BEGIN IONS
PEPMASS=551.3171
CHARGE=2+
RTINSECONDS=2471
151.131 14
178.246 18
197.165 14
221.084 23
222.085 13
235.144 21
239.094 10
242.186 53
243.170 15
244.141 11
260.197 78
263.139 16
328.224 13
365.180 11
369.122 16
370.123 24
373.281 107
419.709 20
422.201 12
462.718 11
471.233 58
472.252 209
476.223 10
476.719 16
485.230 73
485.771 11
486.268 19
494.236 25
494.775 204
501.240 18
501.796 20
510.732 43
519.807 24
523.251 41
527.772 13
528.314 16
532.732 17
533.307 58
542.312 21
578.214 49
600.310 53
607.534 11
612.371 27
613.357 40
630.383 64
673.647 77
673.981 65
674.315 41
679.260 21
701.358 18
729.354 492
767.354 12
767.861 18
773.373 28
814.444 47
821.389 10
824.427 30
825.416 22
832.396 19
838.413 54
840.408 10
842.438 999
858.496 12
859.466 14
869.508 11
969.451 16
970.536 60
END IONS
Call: SRLDQELKL 0.99
Theoretical neutral mass: 1100.6190 Da
Precursor mass error: +0.6 ppm
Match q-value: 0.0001
What each peak is:
- y2-H2O, 242.186
- y2-NH3, 243.170
- b2, 244.141
- y2, 260.197
- b6^2+, 365.180
- y3, 373.281
- b4, 472.252
- b8^2+, 485.771
- precursor-H2O^2+, 542.312
- b5, 600.310
- y5-H2O, 612.371
- y5-NH3, 613.357
- y5, 630.383
- a6, 701.358
- b6, 729.354
- a7, 814.444
- b7-H2O, 824.427
- b7-NH3, 825.416
- b7, 842.438
- y7, 858.496
- b8, 970.536

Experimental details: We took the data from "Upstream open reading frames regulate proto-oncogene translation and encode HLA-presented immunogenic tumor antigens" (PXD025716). Material from Homo sapiens was analysed. Conditions of this sample: material: CD34-enriched hematopoietic progenitor cells from mobilized blood; clinical group: benign (no hematological malignancy); extract: HLA class I peptides (W6/32 immunoaffinity); method: nano-LC-MS/MS, Orbitrap Fusion Lumos, CID, positive. Digestion enzyme: none used. Frag. method: CID.